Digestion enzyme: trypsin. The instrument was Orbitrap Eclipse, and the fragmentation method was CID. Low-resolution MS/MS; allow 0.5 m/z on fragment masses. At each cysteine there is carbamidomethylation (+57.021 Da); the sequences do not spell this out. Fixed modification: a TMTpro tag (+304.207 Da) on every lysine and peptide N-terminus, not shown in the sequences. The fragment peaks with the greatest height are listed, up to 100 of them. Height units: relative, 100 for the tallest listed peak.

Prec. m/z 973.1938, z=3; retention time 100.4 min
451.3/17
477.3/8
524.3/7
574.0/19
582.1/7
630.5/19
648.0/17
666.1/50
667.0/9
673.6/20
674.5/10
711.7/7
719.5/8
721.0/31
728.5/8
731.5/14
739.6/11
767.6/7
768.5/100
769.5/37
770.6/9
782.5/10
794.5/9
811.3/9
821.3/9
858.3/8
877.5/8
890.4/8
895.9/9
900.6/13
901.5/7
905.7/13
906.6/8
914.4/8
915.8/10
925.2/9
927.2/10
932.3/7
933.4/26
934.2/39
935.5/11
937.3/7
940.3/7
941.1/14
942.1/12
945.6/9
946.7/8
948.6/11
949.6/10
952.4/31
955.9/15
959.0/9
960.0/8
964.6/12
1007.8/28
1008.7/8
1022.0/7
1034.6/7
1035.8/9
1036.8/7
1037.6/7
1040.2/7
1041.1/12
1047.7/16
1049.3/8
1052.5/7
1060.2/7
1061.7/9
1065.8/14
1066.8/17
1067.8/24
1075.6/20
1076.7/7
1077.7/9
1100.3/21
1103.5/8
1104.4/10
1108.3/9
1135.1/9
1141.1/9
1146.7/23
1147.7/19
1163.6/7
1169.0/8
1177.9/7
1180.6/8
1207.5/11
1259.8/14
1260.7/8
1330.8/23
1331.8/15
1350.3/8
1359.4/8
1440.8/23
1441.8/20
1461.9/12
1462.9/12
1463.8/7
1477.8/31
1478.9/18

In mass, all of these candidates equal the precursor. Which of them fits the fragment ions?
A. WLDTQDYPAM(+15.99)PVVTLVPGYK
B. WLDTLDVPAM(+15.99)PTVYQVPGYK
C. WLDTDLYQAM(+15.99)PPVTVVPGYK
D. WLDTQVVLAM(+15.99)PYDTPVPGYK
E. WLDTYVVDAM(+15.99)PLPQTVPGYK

D, peptide WLDTQVVLAM(+15.99)PYDTPVPGYK. Matched ions (b and y): 7 for A, 10 for B, 7 for C, 18 for D and 6 for E.

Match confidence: very strong
Fragment matches: 768.5 [y4], 666.1 [b9²⁺], 769.5 [y4 M+1], 721.0 [y10²⁺], 1477.8 [b10], 1440.8 [y10], 1146.7 [b7], 1330.8 [b9], 1100.3 [y17²⁺], 1075.6 [b16²⁺], 1441.8 [y10 M+1], 1147.7 [b7 M+1], 1478.9 [b10 M+1], 1066.8 [b16-H2O²⁺], 451.3 [y1], 1047.7 [b6], 1331.8 [b9 M+1], 1259.8 [b8], 1065.8 [y7], 964.6 [y6], 948.6 [b5], 739.6 [b10²⁺], 927.2 [b13²⁺ or y14-H2O²⁺], 794.5 [y11²⁺], 719.5 [b3], 1180.6 [y8], 1260.7 [b8 M+1], 877.5 [y13-H2O²⁺], 1163.6 [y8-NH3]